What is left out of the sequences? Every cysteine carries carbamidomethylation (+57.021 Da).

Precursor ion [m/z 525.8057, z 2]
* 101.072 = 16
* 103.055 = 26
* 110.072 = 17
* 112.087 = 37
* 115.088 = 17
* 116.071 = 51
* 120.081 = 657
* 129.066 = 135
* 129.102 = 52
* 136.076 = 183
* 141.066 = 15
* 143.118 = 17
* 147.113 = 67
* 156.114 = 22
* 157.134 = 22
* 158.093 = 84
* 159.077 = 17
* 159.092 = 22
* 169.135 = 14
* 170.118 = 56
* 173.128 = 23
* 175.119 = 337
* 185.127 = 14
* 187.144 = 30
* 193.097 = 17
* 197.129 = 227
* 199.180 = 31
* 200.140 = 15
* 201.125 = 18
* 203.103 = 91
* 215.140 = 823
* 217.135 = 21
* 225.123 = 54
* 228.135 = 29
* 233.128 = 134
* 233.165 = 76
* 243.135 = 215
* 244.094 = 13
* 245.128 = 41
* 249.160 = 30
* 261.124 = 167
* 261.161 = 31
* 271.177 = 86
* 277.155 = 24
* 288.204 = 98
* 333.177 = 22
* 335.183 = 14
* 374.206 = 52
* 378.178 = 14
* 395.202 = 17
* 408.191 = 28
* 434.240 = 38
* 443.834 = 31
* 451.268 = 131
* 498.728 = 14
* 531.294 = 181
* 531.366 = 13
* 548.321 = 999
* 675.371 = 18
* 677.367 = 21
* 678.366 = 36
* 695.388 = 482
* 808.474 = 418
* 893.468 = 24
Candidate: EIIFPYLR (almost certain, 99%)
Modified residues: none
Molecular formula: C52H79N11O12
Calculated monoisotopic mass: 1049.5910 Da
Precursor error: +5.6 ppm
Share of listed intensity explained: 81%
Cleavages seen: 6 of 7
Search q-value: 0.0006
From protein: Uncharacterized protein (HMPREF9195_01377, A0AA87NLJ7)
Location: 380-387
Precursor neutral mass: 1049.597 Da
Order not shown by the fragments: E1-I2
Peak identities:
y(4) 548.32
a(2) 215.14
immonium F 120.08
y(5) 695.39
y(6) 808.47
y(1) 175.12
b(2) 243.14
immonium Y 136.08
y(4)-NH3 531.29
int PY 261.12
int PY-CO 233.13
y(3) 451.27
y(2) 288.20
y(2)-NH3 271.18
y(1)-NH3 158.09
int IF-CO 233.17
b(2)-H2O 225.12
int PYL 374.21
int FP 245.13
y(3)-NH3 434.24
immonium R-NH3 112.09
y(5)-NH3 678.37
int IF 261.16
int YL-CO 249.16
int FPY 408.19
int YL 277.16
int FP-CO 217.14

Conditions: Experimental condition: material: cell pellet. Enzymatic digestion was performed using trypsin. Tandem mass spectra were obtained on Q Exactive.